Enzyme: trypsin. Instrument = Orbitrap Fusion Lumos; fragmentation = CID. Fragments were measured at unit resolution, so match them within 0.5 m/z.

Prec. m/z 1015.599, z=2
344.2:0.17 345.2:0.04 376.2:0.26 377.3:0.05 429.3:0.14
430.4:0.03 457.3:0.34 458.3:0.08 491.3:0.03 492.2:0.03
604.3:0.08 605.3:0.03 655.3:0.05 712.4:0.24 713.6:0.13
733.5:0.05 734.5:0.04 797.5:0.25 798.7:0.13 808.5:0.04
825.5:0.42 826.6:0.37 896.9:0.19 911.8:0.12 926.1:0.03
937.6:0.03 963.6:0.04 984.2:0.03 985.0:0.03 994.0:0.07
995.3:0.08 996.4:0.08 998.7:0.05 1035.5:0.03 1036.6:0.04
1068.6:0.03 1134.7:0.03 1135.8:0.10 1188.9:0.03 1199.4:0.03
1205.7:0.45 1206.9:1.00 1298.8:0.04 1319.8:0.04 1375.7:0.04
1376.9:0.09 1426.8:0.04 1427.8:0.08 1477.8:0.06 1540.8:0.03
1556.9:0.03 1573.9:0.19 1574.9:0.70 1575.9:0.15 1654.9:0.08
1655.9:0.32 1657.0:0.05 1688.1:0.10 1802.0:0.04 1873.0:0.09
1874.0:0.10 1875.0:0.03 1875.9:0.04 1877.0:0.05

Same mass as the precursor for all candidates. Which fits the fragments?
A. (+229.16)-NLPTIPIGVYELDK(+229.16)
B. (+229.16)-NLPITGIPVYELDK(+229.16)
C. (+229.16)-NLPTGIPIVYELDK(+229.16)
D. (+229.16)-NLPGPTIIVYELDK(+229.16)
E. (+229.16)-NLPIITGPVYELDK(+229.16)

C
Matched b and y ions: 15 for A, 15 for B, 18 for C, 13 for D and 13 for E.

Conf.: 99%
Interpreted peaks:
m/z 376.2: y(1)
m/z 491.3: y(2)
m/z 604.3: y(3)
m/z 733.5: y(4)
m/z 1205.7: y(8)
m/z 1375.7: y(10)
m/z 1573.9: y(12)
m/z 344.2: b(1)
m/z 457.3: b(2)
m/z 655.3: b(4)
m/z 712.4: b(5)
m/z 825.5: b(6)
m/z 1134.7: b(9)
m/z 1426.8: b(11)
m/z 1654.9: b(13)
m/z 1556.9: y(12)-NH3
m/z 808.5: b(6)-NH3
m/z 429.3: a(2)
m/z 797.5: a(6)
m/z 377.3: y(1) M+1
m/z 458.3: b(2) M+1
m/z 605.3: y(3) M+1
m/z 713.6: b(5) M+1